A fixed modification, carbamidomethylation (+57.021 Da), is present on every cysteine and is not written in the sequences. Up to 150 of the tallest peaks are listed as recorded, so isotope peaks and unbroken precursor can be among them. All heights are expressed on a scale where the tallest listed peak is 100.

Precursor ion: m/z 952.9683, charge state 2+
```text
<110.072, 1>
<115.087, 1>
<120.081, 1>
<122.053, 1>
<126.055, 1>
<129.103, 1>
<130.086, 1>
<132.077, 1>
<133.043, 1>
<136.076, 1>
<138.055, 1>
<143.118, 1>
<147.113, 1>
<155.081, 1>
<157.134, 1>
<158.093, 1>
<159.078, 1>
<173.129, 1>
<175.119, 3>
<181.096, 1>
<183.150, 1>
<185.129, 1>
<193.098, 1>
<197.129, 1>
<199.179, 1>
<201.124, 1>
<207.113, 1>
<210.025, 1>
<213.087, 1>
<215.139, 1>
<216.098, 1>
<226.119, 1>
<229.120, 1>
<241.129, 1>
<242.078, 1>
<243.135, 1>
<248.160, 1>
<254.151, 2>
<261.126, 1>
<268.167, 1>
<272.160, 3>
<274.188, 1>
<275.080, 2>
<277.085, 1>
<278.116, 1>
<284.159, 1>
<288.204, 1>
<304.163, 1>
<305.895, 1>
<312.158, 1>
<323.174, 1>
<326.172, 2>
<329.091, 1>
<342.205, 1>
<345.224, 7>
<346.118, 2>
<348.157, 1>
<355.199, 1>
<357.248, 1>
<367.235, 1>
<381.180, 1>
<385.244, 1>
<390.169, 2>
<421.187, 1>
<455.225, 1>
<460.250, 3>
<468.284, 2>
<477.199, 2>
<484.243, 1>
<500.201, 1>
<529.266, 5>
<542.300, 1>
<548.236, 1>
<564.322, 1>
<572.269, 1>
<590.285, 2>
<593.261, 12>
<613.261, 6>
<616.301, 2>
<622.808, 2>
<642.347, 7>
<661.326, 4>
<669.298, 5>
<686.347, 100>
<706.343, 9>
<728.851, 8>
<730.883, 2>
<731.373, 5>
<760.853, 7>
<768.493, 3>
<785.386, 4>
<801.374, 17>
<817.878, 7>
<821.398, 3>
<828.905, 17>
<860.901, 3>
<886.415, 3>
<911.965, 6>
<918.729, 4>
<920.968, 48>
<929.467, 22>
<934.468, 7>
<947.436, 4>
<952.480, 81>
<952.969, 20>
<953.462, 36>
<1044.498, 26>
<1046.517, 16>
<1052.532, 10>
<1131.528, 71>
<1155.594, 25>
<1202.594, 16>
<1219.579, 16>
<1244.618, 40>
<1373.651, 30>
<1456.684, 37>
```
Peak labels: [(175.119, "y1"), (274.188, "y2"), (345.224, "y3"), (460.250, "y4"), (686.347, "y6"), (801.374, "y7"), (929.467, "y8"), (1044.498, "y9"), (1131.528, "y10"), (1244.618, "y11"), (622.808, "y11^2"), (1373.651, "y12"), (760.853, "y13^2"), (860.901, "y15^2"), (185.129, "b2"), (272.160, "b3"), (385.244, "b4"), (661.326, "b6"), (1219.579, "b11"), (158.093, "y1-17"), (572.269, "y5-17"), (1456.684, "y13-64"), (728.851, "y13-64^2"), (828.905, "y15-64^2"), (254.151, "b3-18"), (367.235, "b4-18"), (468.284, "b5-64"), (1155.594, "b11-64"), (157.134, "a2"), (357.248, "a4"), (920.968, "parent-64^2"), (952.969, "parent^2"), (159.078, "internal AS"), (173.129, "internal SL-28"), (201.124, "internal SL"), (213.087, "internal DP"), (215.139, "internal EL-28"), (243.135, "internal EL"), (261.126, "internal LM[Oxidation]"), (277.085, "internal M[Oxidation]E"), (348.157, "internal SLM[Oxidation]"), (390.169, "internal LM[Oxidation]E"), (477.199, "internal SLM[Oxidation]E"), (953.462, "parent^2 isotope")]
Assignment: LASLM[Oxidation]ELSDKDPEDAVR
Est. probability: 99%
Formula: C79H133N21O31S
Share of listed intensity explained: 69%
Cleavages seen: 14 of 16
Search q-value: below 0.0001
Protein match: Eukaryotic translation initiation factor 3 subunit L (BN1205_020700, B9PFX5)
Residues: 496-512
Residues whose order the peaks leave open: L1-A2, P12-E13

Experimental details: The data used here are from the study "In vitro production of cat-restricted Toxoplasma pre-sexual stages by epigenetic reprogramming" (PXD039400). The study's record names Homo sapiens and Toxoplasma gondii RH. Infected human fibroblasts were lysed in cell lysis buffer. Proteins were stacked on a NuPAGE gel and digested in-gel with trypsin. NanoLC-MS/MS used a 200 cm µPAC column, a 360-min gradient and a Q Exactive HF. Conditions of this sample: strain: RH AP2XII-1 mAID / AP2XI-2 mAID; material: infected human foreskin fibroblast cells; genotype: AP2XII-1 and AP2XI-2 conditional double knockdown (auxin-inducible degron); treatment: indole-3-acetic acid (AP2 depletion); time: 48 h; medium: DMEM with 10% fetal bovine serum. Protein cleavage by trypsin. The experiment used Q Exactive HF as its mass spectrometer.